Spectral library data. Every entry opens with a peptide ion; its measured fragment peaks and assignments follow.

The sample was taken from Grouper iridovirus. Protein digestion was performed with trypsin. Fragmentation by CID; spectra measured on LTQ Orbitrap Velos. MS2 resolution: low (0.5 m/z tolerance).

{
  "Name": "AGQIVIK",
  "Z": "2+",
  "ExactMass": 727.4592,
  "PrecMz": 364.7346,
  "MZ": [657.47, 601.42, 600.42, 599.34, 583.35, 582.37, 565.37, 554.34, 527.33, 526.35, 508.36, 473.33, 472.37, 469.29, 452.27, 447.75, 413.24, 370.28, 359.27, 357.99, 356.39, 355.77, 354.56, 347.15, 342.27, 313.53, 300.75, 291.74, 279.09, 276.20, 263.95, 260.18, 258.12, 257.10, 203.02, 175.04, 157.97, 147.03, 129.96, 128.98],
  "abundance": [24, 12, 55, 8, 23, 65, 12, 6, 23, 91, 8, 10, 65, 31, 10, 6, 22, 8, 26, 37, 100, 35, 6, 11, 10, 10, 37, 26, 7, 11, 17, 38, 9, 30, 22, 54, 22, 53, 25, 33],
  "label": ["y6", "y5 isotope", "y5", "", "", "b6", "b6-NH3", "a6", "", "", "", "y4 isotope", "y4", "b5", "b5-NH3", "", "", "b4", "y3", "", "", "parent-H2O++", "", "", "y3-NH3 or a4", "", "y5++", "", "", "", "", "y2", "", "b3", "", "", "", "y1", "", "b2"]
}
Estimated confidence: confident